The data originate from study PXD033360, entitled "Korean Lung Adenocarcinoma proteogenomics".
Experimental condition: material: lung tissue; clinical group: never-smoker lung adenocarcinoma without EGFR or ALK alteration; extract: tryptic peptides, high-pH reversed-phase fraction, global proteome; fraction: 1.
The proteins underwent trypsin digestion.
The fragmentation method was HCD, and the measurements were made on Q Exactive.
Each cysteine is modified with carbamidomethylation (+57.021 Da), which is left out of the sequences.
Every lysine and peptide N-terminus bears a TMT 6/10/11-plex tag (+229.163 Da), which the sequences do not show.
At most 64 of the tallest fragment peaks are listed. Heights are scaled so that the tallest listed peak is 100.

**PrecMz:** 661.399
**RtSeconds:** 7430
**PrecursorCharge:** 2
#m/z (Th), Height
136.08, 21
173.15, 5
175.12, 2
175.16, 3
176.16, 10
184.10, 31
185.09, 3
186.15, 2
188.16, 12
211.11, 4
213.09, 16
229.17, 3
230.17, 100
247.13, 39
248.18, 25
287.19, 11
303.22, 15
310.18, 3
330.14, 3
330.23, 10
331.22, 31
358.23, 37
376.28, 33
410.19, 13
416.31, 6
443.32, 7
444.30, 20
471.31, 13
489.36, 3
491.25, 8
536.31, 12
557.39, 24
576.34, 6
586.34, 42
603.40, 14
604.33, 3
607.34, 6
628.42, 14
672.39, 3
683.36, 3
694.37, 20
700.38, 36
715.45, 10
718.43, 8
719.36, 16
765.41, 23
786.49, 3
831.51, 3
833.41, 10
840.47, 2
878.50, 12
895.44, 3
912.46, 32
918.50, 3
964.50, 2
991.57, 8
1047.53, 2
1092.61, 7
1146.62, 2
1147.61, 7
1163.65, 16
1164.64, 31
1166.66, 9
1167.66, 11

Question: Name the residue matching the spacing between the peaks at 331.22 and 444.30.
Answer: Subtraction gives 113.08, which matches the residue mass of leucine or isoleucine (L/I) (113.08).

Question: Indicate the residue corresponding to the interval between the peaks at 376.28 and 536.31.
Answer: Measured gap 160.03 versus residue mass 160.03: a match to cysteine (C) with carbamidomethylation.

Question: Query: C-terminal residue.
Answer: That is lysine (K).

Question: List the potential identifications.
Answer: TLLASACK (confidence 0.99)

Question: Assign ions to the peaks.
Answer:
  376.28 y1
  536.31 y2
  607.34 y3
  694.37 y4
  765.41 y5
  878.50 y6
  331.22 b1
  444.30 b2
  557.39 b3
  628.42 b4
  715.45 b5
  786.49 b6
  303.22 a1
  416.31 a2
  230.17 tag ion
Probable co-eluting peptide: TCLDNLK [z=2] - y2 489.36, b2 491.25, y3 603.40, b3 604.33, y4 718.43, b4 719.36, y5 831.51, b5 833.41